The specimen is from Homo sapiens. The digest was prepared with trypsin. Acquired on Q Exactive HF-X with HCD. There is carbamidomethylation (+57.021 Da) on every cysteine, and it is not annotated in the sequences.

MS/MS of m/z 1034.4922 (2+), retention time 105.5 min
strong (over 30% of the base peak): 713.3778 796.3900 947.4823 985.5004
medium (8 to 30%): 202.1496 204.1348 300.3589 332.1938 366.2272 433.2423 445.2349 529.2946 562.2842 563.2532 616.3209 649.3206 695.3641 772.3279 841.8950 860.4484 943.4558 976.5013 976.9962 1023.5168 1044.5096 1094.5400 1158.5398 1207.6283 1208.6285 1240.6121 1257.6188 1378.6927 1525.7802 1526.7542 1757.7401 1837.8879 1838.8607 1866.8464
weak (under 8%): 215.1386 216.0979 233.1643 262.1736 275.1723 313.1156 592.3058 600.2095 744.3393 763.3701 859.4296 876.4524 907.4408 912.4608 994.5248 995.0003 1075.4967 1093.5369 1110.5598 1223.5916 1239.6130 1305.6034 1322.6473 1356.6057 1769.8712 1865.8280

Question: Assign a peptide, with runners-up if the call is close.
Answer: K(+4.03)S(+79.97)QDFGNLFSFPSYSQK(+4.03) 99%

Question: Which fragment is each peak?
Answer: b(2)-H3PO4 = 202.1496; int SQ = 216.0979; y(2)-NH3 = 262.1736; y(3) = 366.2272; b(4)-H3PO4 = 445.2349; y(4) = 529.2946; b(5)-H3PO4 = 592.3058; y(5) = 616.3209; b(6)-H3PO4 = 649.3206; y(6)-H2O = 695.3641; y(6) = 713.3778; y(13) 2+ = 763.3701; y(7) = 860.4484; b(8)-H3PO4 = 876.4524; y(8) = 947.4823; p-H3PO4 2+ = 985.5004; b(9)-H3PO4 = 1023.5168; y(9) = 1094.5400; b(10)-H3PO4 = 1110.5598; y(10) = 1207.6283; y(10) 13C = 1208.6285; b(11)-H3PO4 = 1257.6188; y(12) = 1378.6927; y(13) = 1525.7802; y(16)-H3PO4 = 1837.8879

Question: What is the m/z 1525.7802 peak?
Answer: The peak at m/z 1525.7802 is the ion y(13), which here means the last 13 residues (FGNLFSFPSYSQK), charge 1+.

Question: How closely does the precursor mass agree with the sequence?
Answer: theoretical_mz=1034.4868; error=+5.2 ppm.

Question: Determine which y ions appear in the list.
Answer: y3, y4, y5, y6, y7, y8, y9, y10, y12 and y13.